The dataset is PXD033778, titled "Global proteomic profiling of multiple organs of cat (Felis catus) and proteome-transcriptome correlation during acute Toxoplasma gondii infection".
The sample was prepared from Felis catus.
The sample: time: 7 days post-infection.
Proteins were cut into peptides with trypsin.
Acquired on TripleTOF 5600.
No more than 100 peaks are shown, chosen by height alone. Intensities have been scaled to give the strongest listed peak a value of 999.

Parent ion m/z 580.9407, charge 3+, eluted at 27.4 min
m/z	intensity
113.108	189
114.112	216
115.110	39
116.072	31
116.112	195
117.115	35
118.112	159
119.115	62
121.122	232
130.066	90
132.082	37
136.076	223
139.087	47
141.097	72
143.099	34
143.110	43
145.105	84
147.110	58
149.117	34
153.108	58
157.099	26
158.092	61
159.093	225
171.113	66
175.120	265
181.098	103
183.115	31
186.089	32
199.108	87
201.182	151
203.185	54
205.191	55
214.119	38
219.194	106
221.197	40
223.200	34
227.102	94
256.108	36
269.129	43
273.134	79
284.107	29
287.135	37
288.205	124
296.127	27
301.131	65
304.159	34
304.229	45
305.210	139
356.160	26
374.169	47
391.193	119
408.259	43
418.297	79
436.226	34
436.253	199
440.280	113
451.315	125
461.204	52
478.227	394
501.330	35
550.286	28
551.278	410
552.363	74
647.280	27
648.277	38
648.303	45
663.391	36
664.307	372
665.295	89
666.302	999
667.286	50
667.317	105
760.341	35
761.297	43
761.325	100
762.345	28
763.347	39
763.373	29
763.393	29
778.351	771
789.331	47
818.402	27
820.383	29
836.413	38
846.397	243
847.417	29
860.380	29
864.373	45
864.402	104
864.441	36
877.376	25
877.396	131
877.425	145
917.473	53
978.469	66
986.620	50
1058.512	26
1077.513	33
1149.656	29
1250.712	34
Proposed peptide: [iTRAQ8plex]-MDDPTVNWSSER 0.99
Modifications: an iTRAQ 8-plex tag on the N-terminus | Elemental formula: C66[13C]7H113N20[15N]O26S | Calculated mass: 1739.8092 Da | Share of listed intensity explained: 67% | Cleavages seen: 11 of 11 | Order not fixed by the main ion series: none
Assignments: 113.108 (reporter), 114.112 (reporter), 115.110 (reporter), 116.112 (reporter), 117.115 (reporter), 118.112 (reporter), 119.115 (reporter), 121.122 (reporter), 158.092 (y1-17), 159.093 (immonium W), 171.113 (internal-PT-28), 175.120 (y1), 181.098 (internal-PT-18), 199.108 (internal-PT), 214.119 (internal-VN), 273.134 (internal-NW-28), 287.135 (y2-17), 301.131 (internal-NW), 304.159 (y2), 305.210 (intact tag), 374.169 (y3-17), 391.193 (y3), 408.259 (a1), 436.253 (b1), 461.204 (y4-17), 478.227 (y4), 551.278 (b2), 647.280 (y5-17), 648.303 (b3-18), 664.307 (y5), 666.302 (b3), 760.341 (y6-18), 761.325 (y6-17), 763.347 (b4), 778.351 (y6), 836.413 (a5), 846.397 (b5-18), 860.380 (y7-17), 864.402 (b5), 877.425 (y7), 978.469 (y8), 1077.513 (b7)